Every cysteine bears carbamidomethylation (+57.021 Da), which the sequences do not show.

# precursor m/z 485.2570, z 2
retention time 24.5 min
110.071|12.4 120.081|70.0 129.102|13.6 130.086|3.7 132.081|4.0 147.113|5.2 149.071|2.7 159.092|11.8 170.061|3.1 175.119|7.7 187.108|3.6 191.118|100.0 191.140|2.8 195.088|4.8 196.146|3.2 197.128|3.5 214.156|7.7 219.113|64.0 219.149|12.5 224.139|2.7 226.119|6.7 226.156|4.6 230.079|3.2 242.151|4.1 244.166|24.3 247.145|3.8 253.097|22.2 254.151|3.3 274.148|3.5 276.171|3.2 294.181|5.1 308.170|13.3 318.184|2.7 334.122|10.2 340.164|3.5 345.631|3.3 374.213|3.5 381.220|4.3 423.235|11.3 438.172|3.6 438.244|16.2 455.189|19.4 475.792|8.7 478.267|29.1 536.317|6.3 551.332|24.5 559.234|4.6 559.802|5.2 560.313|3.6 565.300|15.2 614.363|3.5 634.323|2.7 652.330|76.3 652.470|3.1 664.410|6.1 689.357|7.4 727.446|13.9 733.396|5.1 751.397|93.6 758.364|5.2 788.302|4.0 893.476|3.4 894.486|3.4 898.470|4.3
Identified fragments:
147.113: y1 +K
294.181: y2 +F
478.267: y4 +PS
565.300: y5 +S
652.330: y6 +S
751.397: y7 +V
898.470: y8 +F
219.113: b2 +AF
318.184: b3 +V
129.102: y1-H2O
130.086: y1-NH3
276.171: y2-H2O
274.148: y5-H2O++
634.323: y6-H2O
733.396: y7-H2O
191.118: a2
187.108: int. VS
219.149: int. FV-CO
247.145: int. FV
120.081: immonium F
Proposed peptide: AFVSSPSFK
Confidence in the match: confident, 99%
Monoisotopic mass: 968.4967 Da
Error: +2.8 ppm
Intensity explained: 61%
Bond coverage: 7 of 8
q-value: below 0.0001
Likely also present: WM[+15.9949]PQNDLLGHPK (3+), giving y2 244.166, b2 334.122, y4 438.244, y5 551.332, b4 559.234, b6 788.302

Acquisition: The sample was prepared from Scophthalmus maximus. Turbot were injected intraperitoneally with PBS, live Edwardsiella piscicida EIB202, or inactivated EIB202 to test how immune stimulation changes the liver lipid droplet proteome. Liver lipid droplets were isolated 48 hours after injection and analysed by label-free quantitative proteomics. Experimental condition: material: liver lipid droplets; time: 48 hours post-injection; treatment: PBS injection (control). Proteins were subjected to digestion with trypsin. Acquired on Q Exactive HF with HCD.